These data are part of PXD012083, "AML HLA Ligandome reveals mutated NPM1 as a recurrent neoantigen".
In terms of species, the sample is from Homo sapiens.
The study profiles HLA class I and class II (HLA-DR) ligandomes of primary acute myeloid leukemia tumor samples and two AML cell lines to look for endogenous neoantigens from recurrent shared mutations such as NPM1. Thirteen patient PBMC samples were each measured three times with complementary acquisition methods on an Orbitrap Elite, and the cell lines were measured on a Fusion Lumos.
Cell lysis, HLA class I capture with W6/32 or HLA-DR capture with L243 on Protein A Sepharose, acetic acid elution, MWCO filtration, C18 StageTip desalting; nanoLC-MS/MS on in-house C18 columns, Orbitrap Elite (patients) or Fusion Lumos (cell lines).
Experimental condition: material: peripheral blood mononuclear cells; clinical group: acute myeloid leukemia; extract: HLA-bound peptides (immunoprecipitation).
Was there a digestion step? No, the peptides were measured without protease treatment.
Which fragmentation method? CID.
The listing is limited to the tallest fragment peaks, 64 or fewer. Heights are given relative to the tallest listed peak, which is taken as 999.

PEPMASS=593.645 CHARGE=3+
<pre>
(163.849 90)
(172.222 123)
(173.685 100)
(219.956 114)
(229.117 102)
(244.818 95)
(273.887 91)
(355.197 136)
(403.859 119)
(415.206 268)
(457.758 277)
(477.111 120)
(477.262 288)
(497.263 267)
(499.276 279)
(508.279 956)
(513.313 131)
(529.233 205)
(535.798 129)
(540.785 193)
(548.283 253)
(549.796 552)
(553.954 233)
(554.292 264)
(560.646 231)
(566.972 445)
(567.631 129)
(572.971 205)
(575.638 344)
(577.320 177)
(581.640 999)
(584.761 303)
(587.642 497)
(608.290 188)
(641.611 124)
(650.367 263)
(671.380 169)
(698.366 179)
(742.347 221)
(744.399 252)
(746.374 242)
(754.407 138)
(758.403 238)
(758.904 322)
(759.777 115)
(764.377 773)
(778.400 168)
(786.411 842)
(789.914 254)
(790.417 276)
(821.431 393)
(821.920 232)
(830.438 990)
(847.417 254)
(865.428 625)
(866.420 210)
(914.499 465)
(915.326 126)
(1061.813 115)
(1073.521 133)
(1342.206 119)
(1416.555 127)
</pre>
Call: GLSRVGTDKTGVKSEGST
Confidence: confident
Modifications: none; Formula: C72H127N23O29; Calculated mass: 1777.9170 Da; Explained intensity: 51%; Backbone bonds with an ion: 9 of 17; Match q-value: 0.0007; Residues the ladder does not order: G1-V5, G6-T7, G11-V12, S14-E15, G16-S17
Annotated peaks: 457.76 -> b9^2+ | 497.26 -> y10^2+ | 499.28 -> b10-H2O^2+ | 508.28 -> b10^2+ | 513.31 -> b5 | 577.32 -> b12-H2O^2+ | 587.64 -> prec-H2O^3+ | 608.29 -> y6 | 650.37 -> b13^2+ | 671.38 -> b7 | 746.37 -> y8-H2O | 758.40 -> b15^2+ | 758.90 -> b15^2+ 13C | 764.38 -> y8 | 778.40 -> b16-NH3^2+ | 786.41 -> b8 | 821.43 -> b17-H2O^2+ | 821.92 -> b17-NH3^2+ | 830.44 -> b17^2+ | 847.42 -> y9-H2O | 865.43 -> y9 | 914.50 -> b9